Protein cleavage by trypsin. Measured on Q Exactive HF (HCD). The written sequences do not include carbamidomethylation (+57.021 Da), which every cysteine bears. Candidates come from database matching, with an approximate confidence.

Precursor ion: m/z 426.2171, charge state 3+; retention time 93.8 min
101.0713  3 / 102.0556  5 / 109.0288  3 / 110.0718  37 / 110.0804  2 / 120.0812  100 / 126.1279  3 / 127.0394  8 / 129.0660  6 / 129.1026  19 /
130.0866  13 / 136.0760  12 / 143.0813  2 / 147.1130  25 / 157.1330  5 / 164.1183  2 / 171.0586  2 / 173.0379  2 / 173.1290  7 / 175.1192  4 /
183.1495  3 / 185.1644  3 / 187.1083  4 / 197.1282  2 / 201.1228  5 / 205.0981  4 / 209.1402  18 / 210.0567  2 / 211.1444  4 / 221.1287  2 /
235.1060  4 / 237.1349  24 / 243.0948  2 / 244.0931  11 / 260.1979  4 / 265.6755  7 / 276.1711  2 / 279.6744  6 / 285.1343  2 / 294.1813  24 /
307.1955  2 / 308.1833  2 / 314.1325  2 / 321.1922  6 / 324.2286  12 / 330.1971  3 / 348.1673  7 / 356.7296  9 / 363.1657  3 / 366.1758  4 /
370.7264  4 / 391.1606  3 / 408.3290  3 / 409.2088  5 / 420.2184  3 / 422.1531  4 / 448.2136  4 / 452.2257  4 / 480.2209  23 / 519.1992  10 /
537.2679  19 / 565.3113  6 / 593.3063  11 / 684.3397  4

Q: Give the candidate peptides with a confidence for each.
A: HVENLFGADFK
Chance of being right: 0.99

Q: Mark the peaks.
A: 147.11 [y1] | 294.18 [y2] | 409.21 [y3] | 537.27 [y5] | 684.34 [y6] | 237.13 [b2] | 366.18 [b3] | 480.22 [b4] | 593.31 [b5] | 129.10 [y1-H2O] | 130.09 [y1-NH3] | 276.17 [y2-H2O] | 348.17 [b3-H2O] | 209.14 [a2] | 452.23 [a4] | 565.31 [a5] | 101.07 [internal GA-CO] | 129.07 [internal GA] | 205.10 [internal FG] | 244.09 [internal EN] | 391.16 [internal FGAD] | 102.06 [Imm-E] | 110.07 [Imm-H] | 120.08 [Imm-F]

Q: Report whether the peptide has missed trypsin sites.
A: Zero.

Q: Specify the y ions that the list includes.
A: y1, y2, y3, y5 and y6.

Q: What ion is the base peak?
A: The ion observed at m/z 120.0812 is Imm-F. It represents the immonium ion of phenylalanine.

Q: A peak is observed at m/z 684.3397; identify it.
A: m/z 684.3397 is assigned as y6, that is, the last 6 residues (FGADFK), charge 1+.